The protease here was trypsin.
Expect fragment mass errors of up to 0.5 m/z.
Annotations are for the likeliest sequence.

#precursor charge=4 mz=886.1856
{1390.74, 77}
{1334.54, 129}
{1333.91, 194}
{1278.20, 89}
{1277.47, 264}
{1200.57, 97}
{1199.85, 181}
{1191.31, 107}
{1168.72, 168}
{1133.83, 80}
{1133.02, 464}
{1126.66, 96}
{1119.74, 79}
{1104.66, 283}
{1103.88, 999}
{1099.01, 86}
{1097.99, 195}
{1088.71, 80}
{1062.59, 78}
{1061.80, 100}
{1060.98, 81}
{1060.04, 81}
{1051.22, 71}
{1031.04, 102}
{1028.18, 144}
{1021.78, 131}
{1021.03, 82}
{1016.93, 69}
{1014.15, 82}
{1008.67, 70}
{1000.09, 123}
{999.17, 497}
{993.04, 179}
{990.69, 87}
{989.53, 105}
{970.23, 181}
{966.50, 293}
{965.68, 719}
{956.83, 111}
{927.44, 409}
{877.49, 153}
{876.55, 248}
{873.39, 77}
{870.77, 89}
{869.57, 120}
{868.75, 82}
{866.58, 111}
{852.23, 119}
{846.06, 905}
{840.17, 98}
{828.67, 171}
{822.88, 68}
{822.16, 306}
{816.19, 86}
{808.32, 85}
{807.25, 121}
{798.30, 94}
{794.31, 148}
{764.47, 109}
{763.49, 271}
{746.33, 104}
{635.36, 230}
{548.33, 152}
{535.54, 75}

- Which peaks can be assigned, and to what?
  - 548.33: y5
- 763.49: y7 +QS
- 876.55: y8 +L
- 989.53: y9 +L
- 816.19: b14 2+
- 965.68: b17 2+ +EGL
- 1014.15: b18 2+ +P
- 1191.31: b21 2+ +PAW
- 1277.47: b23 2+ +TA
- 1333.91: b24 2+ +L
- 927.44: b25 3+ +L
- 999.17: b27 3+ +QS
- 1103.88: b30 3+ +SNI
- 1133.02: b31 3+ +S
- 635.36: y6 or b5
- 764.47: y7 isotope
- 877.49: y8 isotope

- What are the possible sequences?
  {"HNFHVGFNQETGDFEGLPPAWTALLQSSNISK": "very strong, 99%"}